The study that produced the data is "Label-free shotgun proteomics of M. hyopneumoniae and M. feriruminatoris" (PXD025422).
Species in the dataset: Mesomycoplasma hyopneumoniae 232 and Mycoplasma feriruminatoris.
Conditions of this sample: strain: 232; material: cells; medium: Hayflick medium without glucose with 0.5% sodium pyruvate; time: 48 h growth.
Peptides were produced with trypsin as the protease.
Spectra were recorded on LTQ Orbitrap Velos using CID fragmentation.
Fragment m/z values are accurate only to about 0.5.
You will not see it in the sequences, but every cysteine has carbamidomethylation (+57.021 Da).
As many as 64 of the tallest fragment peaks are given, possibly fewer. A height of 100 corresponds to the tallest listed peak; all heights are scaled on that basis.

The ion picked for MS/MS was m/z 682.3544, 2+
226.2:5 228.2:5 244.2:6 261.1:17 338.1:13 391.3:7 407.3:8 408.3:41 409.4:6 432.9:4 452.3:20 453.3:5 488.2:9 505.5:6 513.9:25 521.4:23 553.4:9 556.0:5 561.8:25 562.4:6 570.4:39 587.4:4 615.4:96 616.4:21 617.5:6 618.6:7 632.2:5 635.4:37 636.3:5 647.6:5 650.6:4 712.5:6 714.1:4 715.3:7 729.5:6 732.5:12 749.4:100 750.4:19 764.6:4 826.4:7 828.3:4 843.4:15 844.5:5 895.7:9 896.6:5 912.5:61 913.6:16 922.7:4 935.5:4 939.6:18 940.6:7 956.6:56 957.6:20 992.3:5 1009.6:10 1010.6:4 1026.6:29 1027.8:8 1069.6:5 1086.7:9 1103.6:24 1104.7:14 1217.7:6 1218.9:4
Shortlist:
#1 [Gln->pyro-Glu]-QLLNYNNLFNK [0.99]
PTMs: cyclisation to pyroglutamate on the N-terminus; Chemical formula: C63H94N16O18; Precursor error: +0.8 ppm; Intensity explained: 79%; Bond coverage: 9 of 10; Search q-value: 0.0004; From protein: Lipoprotein (mhp377, Q600S7); Position in protein: 332-342; Organism: Mesomycoplasma hyopneumoniae; Measured neutral mass: 1362.694 Da; Order not fixed by the main ion series: Q1-L2
Peak labels: 261.1 [y(2) +NK], 408.3 [y(3) +F], 521.4 [y(4) +L], 635.4 [y(5) +N], 749.4 [y(6) +N], 912.5 [y(7) +Y], 1026.6 [y(8) +N], 513.9 [y(8)++], 570.4 [y(9)++ +L], 338.1 [b(3) +[Gln->pyro-Glu]-QLL], 452.3 [b(4) +N], 615.4 [b(5) +Y], 729.5 [b(6) +N], 843.4 [b(7) +N], 956.6 [b(8) +L], 1103.6 [b(9) +F], 1217.7 [b(10) +N], 244.2 [y(2)-NH3], 391.3 [y(3)-NH3], 1009.6 [y(8)-NH3], 712.5 [b(6)-NH3], 826.4 [b(7)-NH3], 587.4 [a(5)], 409.4 [y(3) 13C], 453.3 [b(4) 13C], 616.4 [b(5) 13C], 636.3 [y(5) 13C], 750.4 [y(6) 13C], 844.5 [b(7) 13C], 913.6 [y(7) 13C], 957.6 [b(8) 13C], 1010.6 [y(8)-NH3 13C], 1027.8 [y(8) 13C], 1104.7 [b(9) 13C], 1218.9 [b(10) 13C]